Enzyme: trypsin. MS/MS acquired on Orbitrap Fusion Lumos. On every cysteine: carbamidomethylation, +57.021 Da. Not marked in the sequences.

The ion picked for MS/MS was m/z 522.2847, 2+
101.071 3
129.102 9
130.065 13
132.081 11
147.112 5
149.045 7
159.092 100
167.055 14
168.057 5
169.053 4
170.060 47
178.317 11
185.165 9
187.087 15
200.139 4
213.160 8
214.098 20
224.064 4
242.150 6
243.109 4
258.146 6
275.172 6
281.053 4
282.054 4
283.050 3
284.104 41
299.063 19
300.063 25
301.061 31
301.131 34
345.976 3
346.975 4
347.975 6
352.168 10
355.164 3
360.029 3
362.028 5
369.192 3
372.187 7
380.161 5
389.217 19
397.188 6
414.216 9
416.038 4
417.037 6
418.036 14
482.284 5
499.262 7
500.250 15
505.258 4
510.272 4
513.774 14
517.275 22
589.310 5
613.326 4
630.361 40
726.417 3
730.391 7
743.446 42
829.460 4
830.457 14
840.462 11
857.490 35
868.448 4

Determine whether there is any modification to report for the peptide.
Modifications to report: none.

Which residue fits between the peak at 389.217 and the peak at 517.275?
Measured gap 128.058 versus residue mass 128.059: a match to glutamine (Q).

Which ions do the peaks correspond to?
| m/z | ion |
|---|---|
| 101.071 | imm(Q) |
| 129.102 | y1-H2O |
| 147.112 | y1 |
| 159.092 | imm(W) |
| 242.150 | internal-LQ |
| 243.109 | internal-QN |
| 258.146 | y2-NH3 |
| 275.172 | y2 |
| 284.104 | b2-NH3 |
| 301.131 | b2 |
| 372.187 | y3-NH3 |
| 389.217 | y3 |
| 397.188 | b3-NH3 |
| 414.216 | b3 |
| 499.262 | y4-H2O |
| 500.250 | y4-NH3 |
| 510.272 | b4-NH3 |
| 513.774 | p-NH3++ |
| 517.275 | y4 |
| 630.361 | y5 |
| 726.417 | y6-NH3 |
| 743.446 | y6 |
| 840.462 | y7-NH3 |
| 857.490 | y7 |

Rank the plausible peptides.
1. WNLLQNQK - 0.99

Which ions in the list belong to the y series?
y1, y2, y3, y4, y5, y6 and y7.

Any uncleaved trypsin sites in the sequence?
None were missed.

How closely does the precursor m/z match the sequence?
m/z (calc) = 522.2853; error = -1.1 ppm.